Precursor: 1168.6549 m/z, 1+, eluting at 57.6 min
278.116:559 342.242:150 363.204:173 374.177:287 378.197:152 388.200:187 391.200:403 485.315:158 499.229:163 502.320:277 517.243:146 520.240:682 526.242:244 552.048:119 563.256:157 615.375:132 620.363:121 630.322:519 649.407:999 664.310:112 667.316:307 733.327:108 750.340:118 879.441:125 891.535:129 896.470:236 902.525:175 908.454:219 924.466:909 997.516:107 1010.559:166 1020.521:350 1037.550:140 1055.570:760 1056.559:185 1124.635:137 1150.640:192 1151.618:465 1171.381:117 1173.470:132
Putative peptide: NYIEFTRIL [99%]
Modified residues: none; Elemental formula: C55H85N13O15; Monoisotopic mass: 1167.6288 Da; Error: +16.1 ppm; Explained intensity: 54%; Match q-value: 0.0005; Measured neutral mass: 1167.648 Da; Order not fixed by the main ion series: N1-Y2, T6-R7
Ions assigned: 278.116 = b2; 363.204 = a3; 391.200 = b3; 485.315 = y4-NH3; 520.240 = b4; 649.407 = y5; 667.316 = b5; 750.340 = b6-H2O; 891.535 = y7; 896.470 = a7; 924.466 = b7; 1020.521 = b8-NH3; 1037.550 = b8; 1150.640 = precursor-H2O; 1151.618 = precursor-NH3

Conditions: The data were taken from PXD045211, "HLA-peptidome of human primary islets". Sampled organism(s): Homo sapiens. Enzyme field: none; sample not digested. Measured on timsTOF SCP.